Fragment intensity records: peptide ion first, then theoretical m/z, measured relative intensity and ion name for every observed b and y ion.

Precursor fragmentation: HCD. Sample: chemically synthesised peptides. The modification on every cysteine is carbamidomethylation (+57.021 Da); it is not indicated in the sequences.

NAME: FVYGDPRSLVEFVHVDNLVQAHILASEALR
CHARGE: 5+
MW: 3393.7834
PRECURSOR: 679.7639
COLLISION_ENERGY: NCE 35
#m/z intensidad asignación
175.119 23 y1+
247.144 57 b2+
288.203 3 y2+
359.240 12 y3+
467.229 2 b4+
488.283 8 y4+
505.293 20 y9++
540.812 5 y10++
575.315 28 y5+
582.256 7 b5+
604.841 4 y11++
629.346 43 y17+++
646.352 49 y6+
654.375 8 y12++
662.369 3 y18+++
711.392 7 y19+++
754.406 14 y20+++
759.436 100 y7+
767.939 8 y14++
825.452 27 y15++
872.520 47 y8+
874.986 25 y16++
943.516 18 y17++
1009.579 15 y9+
1035.526 7 b9+
1080.616 14 y10+
1208.675 9 y11+
1263.637 14 b11+

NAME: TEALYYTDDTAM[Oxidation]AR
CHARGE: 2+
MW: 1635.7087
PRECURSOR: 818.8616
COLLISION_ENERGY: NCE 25
#m/z intensidad asignación
175.119 3 y1+
231.098 33 b2+
246.156 4 y2+
302.135 100 b3+
393.191 4 y3+
398.169 1 y7++
415.219 40 b4+
448.693 1 y8++
464.229 5 y4+
530.224 2 y9++
565.276 9 y5+
578.282 18 b5+
611.756 6 y10++
668.298 3 y11++
680.303 9 y6+
703.816 4 y12++
741.345 6 b6+
768.338 1 y13++
795.330 19 y7+
842.393 1 b7+
896.378 49 y8+
957.420 1 b8+
1059.441 69 y9+
1072.447 1 b9+
1173.495 1 b10+
1222.505 51 y10+
1244.532 1 b11+
1335.589 8 y11+
1391.567 1 b12+
1406.626 6 y12+
1462.604 1 b13+

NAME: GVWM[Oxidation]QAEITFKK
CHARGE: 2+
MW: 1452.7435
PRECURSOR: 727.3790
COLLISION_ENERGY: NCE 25
#m/z intensidad asignación
147.113 10 y1+
157.097 4 b2+
275.208 8 y2+
343.176 12 b3+
422.276 6 y3+
490.212 10 b4+
523.324 16 y4+
556.294 13 y9++
618.270 4 b5+
636.408 8 y5+
649.334 100 y10++
689.308 3 b6+
698.868 4 y11++
765.451 10 y6+
818.350 3 b7+
836.488 19 y7+
931.434 6 b8+
964.546 19 y8+
1032.482 1 b9+
1111.582 15 y9+
1179.550 1 b10+
1297.661 5 y10+

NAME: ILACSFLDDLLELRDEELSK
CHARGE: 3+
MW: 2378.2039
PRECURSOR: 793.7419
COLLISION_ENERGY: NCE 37
#m/z intensidad asignación
147.113 27 y1+
227.175 100 b2+
234.145 58 y2+
298.213 21 b3+
347.229 20 y3+
476.271 10 y4+
495.267 5 y8++
605.314 11 y5+
616.330 4 y10++
672.872 12 y11++
730.386 9 y12++
787.899 15 y13++
844.441 22 y14++
876.442 10 y7+
917.975 19 y15++
952.477 4 b16++
961.491 21 y16++
989.526 24 y8+
1041.507 10 y17++
1077.025 12 y18++
1118.569 27 y9+
1231.653 25 y10+
1344.737 21 y11+
1459.764 19 y12+
1574.791 26 y13+
1687.875 12 y14+
1834.943 4 y15+

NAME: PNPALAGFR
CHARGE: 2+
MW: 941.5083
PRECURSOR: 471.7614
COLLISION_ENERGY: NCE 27
#m/z intensidad asignación
175.119 9 y1+
212.103 80 b2+
309.156 2 b3+
366.214 33 y7++
379.209 10 y3+
380.193 3 b4+
423.235 8 y8++
450.246 17 y4+
493.277 2 b5+
563.330 12 y5+
634.367 9 y6+
731.420 100 y7+
845.463 6 y8+

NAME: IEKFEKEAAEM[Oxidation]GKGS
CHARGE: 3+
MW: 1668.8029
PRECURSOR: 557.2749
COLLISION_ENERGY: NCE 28
#m/z intensidad asignación
106.050 5 y1+
163.071 13 y2+
243.134 69 b2+
248.115 1 y5++
291.166 4 y3+
312.637 4 y6++
348.155 3 y7++
348.188 12 y4+
371.229 7 b3+
383.674 5 y8++
388.221 5 b6++
448.195 3 y9++
452.742 16 b7++
488.261 17 b8++
495.223 19 y5+
512.242 13 y10++
518.297 9 b4+
523.779 13 b9++
576.764 17 y11++
588.301 7 b10++
624.266 15 y6+
647.340 7 b5+
650.298 65 y12++
661.818 7 b11++
690.329 4 b12++
695.303 16 y7+
714.345 100 y13++
754.377 9 b13++
766.340 11 y8+
775.435 3 b6+
778.867 39 y14++
782.887 2 b14++
895.383 6 y9+
904.477 1 b7+
975.515 2 b8+
1023.478 1 y10+
1152.520 1 y11+
1175.594 1 b10+
1299.589 1 y12+

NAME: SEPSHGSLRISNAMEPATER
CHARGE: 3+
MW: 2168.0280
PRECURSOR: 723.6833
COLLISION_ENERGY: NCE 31
#m/z intensidad asignación
175.119 20 y1+
217.082 38 b2+
287.153 11 y5++
476.236 3 b9++
476.246 3 y4+
573.299 44 y5+
595.247 5 b6+
633.315 7 b12++
668.834 5 b13++
702.342 18 y6+
787.901 17 y14++
798.875 6 b15++
816.412 91 y15++
833.382 11 y7+
884.942 42 y16++
904.419 7 y8+
928.458 41 y17++
933.444 7 b18++
976.984 100 y18++